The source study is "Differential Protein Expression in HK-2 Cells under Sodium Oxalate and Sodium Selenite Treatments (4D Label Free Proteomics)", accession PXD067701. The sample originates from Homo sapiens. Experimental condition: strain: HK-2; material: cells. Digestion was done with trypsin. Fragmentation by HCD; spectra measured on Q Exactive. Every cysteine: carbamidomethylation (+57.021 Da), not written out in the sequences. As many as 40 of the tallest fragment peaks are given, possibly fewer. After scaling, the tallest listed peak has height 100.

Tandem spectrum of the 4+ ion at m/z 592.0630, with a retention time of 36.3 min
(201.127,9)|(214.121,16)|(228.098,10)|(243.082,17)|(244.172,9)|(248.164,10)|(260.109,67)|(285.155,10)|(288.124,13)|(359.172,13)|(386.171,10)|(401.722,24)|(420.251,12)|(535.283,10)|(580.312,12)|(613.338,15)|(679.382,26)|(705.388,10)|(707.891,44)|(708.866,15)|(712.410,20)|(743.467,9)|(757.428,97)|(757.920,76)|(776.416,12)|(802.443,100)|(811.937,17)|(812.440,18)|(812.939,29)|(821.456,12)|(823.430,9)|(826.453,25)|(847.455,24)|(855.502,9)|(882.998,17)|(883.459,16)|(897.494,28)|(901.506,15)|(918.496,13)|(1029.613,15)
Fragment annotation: y14^2 (776.416), y15^2 (811.937), y16^2 (847.455), y18^2 (918.496), b3-H2O (228.098), y15^2 isotope (812.440), y15^2 2nd isotope (812.939)
Suggested sequence: SSAAAAAAAAAGQIHHVTQNGGLYK
Est. probability: 60%
Alternative assignments: other (40%)
Measured neutral mass: 2364.223 Da